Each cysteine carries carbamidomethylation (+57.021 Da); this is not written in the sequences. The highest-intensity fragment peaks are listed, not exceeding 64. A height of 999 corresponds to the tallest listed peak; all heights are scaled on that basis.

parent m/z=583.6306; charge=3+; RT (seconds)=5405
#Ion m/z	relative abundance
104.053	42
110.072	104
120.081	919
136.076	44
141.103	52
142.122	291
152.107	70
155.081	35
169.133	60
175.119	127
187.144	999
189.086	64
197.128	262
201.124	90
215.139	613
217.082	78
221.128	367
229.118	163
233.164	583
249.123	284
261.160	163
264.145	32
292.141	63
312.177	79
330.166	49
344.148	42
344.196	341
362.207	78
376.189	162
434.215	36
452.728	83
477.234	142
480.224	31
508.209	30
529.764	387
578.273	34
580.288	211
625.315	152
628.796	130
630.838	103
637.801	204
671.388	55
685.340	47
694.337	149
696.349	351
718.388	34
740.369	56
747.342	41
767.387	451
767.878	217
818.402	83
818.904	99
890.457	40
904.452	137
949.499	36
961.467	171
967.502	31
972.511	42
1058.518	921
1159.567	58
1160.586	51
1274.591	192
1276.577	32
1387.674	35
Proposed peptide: ITFIDTPGHAAFTAMR [high, 99%]
Molecular formula: C79H121N21O22S | Precursor error: -0.9 ppm | Explained intensity: 88% | Backbone bonds with an ion: 12 of 15 | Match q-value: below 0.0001 | Observed mass: 1747.870 Da
Peaks accounted for: 104.053 = immonium M, 110.072 = immonium H, 120.081 = immonium F, 155.081 = internal PG, 175.119 = y1, 187.144 = a2, 189.086 = internal DT-CO, 197.128 = b2-H2O, 201.124 = internal ID-CO, 215.139 = b2, 217.082 = internal DT, 221.128 = internal TF-CO, 229.118 = internal ID, 233.164 = internal FI-CO, 249.123 = internal TF, 261.160 = internal FI, 292.141 = internal PGH, 330.166 = internal IDT, 344.196 = b3-H2O, 362.207 = b3, 376.189 = internal FID, 434.215 = internal PGHAA, 452.728 = y8(2+), 477.234 = internal TFID, 529.764 = y10(2+), 580.288 = y11(2+), 625.315 = y5, 628.796 = y12-H2O(2+), 637.801 = y12(2+), 685.340 = y13-H2O(2+), 694.337 = y13(2+), 696.349 = y6, 767.387 = y7, 767.878 = y14(2+), 818.402 = y15(2+), 818.904 = y15(2+) 13C, 904.452 = y8, 961.467 = y9, 1058.518 = y10, 1159.567 = y11, 1274.591 = y12, 1387.674 = y13

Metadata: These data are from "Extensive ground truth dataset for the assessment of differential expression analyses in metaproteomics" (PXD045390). Proteins were subjected to digestion with trypsin. Note that the data were acquired on Orbitrap Exploris 480 with HCD fragmentation.